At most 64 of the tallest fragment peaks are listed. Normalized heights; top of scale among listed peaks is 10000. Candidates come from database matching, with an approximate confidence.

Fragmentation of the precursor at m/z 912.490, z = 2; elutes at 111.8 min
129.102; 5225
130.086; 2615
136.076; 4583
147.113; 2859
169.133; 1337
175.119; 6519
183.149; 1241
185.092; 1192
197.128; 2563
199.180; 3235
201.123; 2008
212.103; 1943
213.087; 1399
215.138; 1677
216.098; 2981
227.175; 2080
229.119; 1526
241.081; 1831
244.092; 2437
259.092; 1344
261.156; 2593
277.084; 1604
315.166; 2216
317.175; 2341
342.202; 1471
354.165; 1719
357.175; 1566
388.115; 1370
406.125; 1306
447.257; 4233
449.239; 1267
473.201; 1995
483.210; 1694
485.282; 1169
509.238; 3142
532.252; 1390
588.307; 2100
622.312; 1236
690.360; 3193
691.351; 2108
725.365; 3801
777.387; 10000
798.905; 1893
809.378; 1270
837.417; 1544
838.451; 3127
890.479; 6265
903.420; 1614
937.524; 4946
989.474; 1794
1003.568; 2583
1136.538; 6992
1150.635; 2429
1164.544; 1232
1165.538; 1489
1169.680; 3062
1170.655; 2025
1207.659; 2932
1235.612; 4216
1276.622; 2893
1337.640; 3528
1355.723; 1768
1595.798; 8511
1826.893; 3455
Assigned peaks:
y_1 +R: 175.119
y_5: 588.307
y_6 +H: 725.365
y_7 +L: 838.451
y_8 +V: 937.524
y_10 +NV: 1150.635
y_11 +G: 1207.659
b_2 +II: 227.175
b_3 +D: 342.202
a_2: 199.180
Top candidate: IIDQFGNVVLHNAVER
Est. probability: 99%
Molecular formula: C81H130N24O24
Intensity explained: 19%
Backbone bonds with an ion: 9 of 15
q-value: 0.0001
Protein match: U6 snRNA-associated Sm-like protein LSm1 (LSM1, A0A3Q0KFD4)
Observed mass: 1822.965 Da

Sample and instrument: Material from Schistosoma mansoni was analysed. Experimental condition: material: male head; time: adult, 45 days after mouse infection; sex: male. Digestion was done with trypsin.